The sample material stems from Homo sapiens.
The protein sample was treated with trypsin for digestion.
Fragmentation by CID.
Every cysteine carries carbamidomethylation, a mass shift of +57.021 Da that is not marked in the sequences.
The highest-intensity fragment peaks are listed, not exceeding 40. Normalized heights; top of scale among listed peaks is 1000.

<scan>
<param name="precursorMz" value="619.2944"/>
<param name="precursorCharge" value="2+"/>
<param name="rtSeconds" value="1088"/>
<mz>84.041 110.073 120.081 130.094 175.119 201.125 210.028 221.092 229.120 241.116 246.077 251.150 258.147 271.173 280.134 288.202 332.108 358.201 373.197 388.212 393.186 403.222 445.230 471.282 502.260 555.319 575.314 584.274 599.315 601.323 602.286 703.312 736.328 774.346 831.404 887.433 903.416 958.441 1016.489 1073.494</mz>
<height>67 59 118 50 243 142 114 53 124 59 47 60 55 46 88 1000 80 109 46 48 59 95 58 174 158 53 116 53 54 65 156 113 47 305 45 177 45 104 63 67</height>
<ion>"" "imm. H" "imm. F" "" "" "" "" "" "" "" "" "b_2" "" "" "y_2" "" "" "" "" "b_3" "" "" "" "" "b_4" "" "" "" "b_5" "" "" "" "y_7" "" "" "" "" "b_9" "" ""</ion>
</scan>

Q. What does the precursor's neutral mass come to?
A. Neutral mass: 1236.574 Da; formula: (m/z − 1.00728) × 2.

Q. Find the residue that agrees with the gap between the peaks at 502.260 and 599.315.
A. A gap of 97.055 fits proline (P), residue mass 97.053.

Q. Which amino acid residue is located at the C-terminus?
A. F, that is, phenylalanine.

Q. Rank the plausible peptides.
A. HLHNPSSGQNF
Reliability: 0.99

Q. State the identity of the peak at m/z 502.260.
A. m/z: 502.260 | Ion: b_4 | Description: the first 4 residues (HLHN), charge 1+

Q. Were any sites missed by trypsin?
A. There are none.